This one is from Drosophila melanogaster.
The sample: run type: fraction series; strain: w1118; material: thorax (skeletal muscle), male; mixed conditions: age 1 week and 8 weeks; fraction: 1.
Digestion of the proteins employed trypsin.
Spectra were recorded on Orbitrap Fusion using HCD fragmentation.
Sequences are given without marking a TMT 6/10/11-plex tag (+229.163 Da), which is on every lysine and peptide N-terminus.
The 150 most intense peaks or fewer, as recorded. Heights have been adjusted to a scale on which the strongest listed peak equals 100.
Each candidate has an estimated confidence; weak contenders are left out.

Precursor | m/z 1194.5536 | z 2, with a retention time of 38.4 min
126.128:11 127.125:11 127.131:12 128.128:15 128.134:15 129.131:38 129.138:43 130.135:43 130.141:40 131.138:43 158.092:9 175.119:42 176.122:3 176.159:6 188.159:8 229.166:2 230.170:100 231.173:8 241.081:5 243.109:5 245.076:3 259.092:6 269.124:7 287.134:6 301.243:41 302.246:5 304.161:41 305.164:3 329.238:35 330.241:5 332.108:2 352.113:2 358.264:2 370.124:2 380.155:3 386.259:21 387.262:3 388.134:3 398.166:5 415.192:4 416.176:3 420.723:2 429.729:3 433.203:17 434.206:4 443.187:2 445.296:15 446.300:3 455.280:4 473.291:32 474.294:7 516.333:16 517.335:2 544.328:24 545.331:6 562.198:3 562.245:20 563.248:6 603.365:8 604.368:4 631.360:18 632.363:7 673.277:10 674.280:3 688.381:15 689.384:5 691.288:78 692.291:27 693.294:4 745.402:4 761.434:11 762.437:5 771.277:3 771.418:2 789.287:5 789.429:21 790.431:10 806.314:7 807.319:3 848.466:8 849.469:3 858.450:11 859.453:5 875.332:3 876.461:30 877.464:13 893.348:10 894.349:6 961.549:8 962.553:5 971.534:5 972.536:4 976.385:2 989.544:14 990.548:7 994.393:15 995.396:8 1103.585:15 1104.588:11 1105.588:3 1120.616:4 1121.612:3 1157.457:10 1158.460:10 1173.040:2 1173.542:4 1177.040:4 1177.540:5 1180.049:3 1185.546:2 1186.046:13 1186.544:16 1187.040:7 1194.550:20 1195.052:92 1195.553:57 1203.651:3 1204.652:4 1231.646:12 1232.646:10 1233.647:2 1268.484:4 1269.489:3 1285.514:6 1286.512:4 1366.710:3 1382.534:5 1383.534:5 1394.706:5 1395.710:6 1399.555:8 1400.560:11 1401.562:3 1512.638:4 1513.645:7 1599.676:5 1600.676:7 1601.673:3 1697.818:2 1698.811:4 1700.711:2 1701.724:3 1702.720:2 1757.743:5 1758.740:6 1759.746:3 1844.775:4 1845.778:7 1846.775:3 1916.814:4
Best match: VGSASGTSINQYTSDEEEER, 99%
Modifications: only the fixed ones
Calculated mass: 2387.0927 Da
Mass error: -0.0 ppm
Share of listed intensity explained: 86%
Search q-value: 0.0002
From protein: RE57120p (Dmel\CG10465, Q7JZ62)
Taxon: Drosophila melanogaster
Observed mass: 2387.093 Da
Assigned peaks:
175.119: y1
304.161: y2
433.203: y3
562.245: y4
691.288: y5
806.314: y6
893.348: y7
994.393: y8
1157.457: y9
1285.514: y10
1399.555: y11
1512.638: y12
1599.676: y13
1700.711: y14
1757.743: y15
1844.775: y16
329.238: b1
386.259: b2
473.291: b3
544.328: b4
631.360: b5
688.381: b6
789.429: b7
876.461: b8
989.544: b9
1103.585: b10
1231.646: b11
1394.706: b12
1697.818: b15
158.092: y1-NH3
287.134: y2-NH3
415.192: y3-H2O
416.176: y3-NH3
673.277: y5-H2O
789.287: y6-NH3
875.332: y7-H2O
976.385: y8-H2O
1268.484: y10-NH3
1382.534: y11-NH3
455.280: b3-H2O
771.418: b7-H2O
858.450: b8-H2O
971.534: b9-H2O
301.243: a1
358.264: a2
445.296: a3
516.333: a4
603.365: a5
761.434: a7
848.466: a8
961.549: a9
1203.651: a11
1366.710: a12
1185.546: parent-H2O^2+
1186.046: parent-NH3^2+
1194.550: parent^2+
241.081: int(EE-H2O)
243.109: int(NQ)
245.076: int(DE)
259.092: int(EE)
332.108: int(SDE)
370.124: int(EEE-H2O)
388.134: int(EEE)
230.170: whole tag
126.128: reporter ion
127.125: reporter ion
127.131: reporter ion
128.128: reporter ion
128.134: reporter ion
129.131: reporter ion
129.138: reporter ion
130.135: reporter ion
130.141: reporter ion
131.138: reporter ion
176.122: y1 isotope
231.173: whole tag isotope
302.246: a1 isotope
305.164: y2 isotope
330.241: b1 isotope
387.262: b2 isotope
434.206: y3 isotope
446.300: a3 isotope
474.294: b3 isotope
517.335: a4 isotope
545.331: b4 isotope
563.248: y4 isotope
604.368: a5 isotope
632.363: b5 isotope
674.280: y5-H2O isotope
689.384: b6 isotope
692.291: y5 isotope
693.294: y5 2nd isotope
762.437: a7 isotope
790.431: b7 isotope
807.319: y6 isotope
849.469: a8 isotope
859.453: b8-H2O isotope
877.464: b8 isotope
894.349: y7 isotope
962.553: a9 isotope
972.536: b9-H2O isotope
990.548: b9 isotope
995.396: y8 isotope
1104.588: b10 isotope
1105.588: b10 2nd isotope
1158.460: y9 isotope
1186.544: parent-NH3^2+ isotope
1187.040: parent-NH3^2+ 2nd isotope
1232.646: b11 isotope
1233.647: b11 2nd isotope
1269.489: y10-NH3 isotope
1286.512: y10 isotope
1383.534: y11-NH3 isotope
1395.710: b12 isotope
1400.560: y11 isotope
1401.562: y11 2nd isotope
1513.645: y12 isotope
1600.676: y13 isotope
1601.673: y13 2nd isotope
1698.811: b15 isotope
1701.724: y14 isotope
1702.720: y14 2nd isotope
1758.740: y15 isotope
1759.746: y15 2nd isotope
1845.778: y16 isotope
1846.775: y16 2nd isotope